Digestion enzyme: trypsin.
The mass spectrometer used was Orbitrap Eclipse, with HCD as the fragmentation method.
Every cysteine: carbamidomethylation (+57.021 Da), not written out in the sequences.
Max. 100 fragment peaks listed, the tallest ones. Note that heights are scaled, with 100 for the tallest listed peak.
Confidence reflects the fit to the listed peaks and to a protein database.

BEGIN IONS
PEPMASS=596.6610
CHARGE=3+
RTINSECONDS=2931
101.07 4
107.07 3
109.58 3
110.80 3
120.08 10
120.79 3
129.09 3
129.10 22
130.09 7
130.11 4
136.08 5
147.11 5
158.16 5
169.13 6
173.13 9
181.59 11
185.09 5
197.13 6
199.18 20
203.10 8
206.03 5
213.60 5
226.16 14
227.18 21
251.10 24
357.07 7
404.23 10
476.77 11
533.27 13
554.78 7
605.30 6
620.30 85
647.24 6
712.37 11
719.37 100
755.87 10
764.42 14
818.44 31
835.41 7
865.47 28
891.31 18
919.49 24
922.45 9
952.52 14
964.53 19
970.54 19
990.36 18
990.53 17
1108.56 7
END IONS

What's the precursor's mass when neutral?
1786.961 Da = 3 × (m/z − 1.00728).

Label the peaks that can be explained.
y3 = 404.23 | y4 = 533.27 | y5 = 620.30 | y6 = 719.37 | y7 = 818.44 | y8 = 919.49 | y9 = 990.53 | b2 = 226.16 | b9 = 970.54 | b9-H2O = 952.52 | b9-H2O 2+ = 476.77 | int(PV-CO) = 169.13 | int(PV) = 197.13 | imm Q = 101.07 | imm F = 120.08

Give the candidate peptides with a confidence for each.
PKPVTFQATVVSEQTR
Estimated confidence: confident, 99%

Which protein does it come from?
BRCA2-interacting transcriptional repressor EMSY (EMSY, Q7Z589), residues 670 to 685.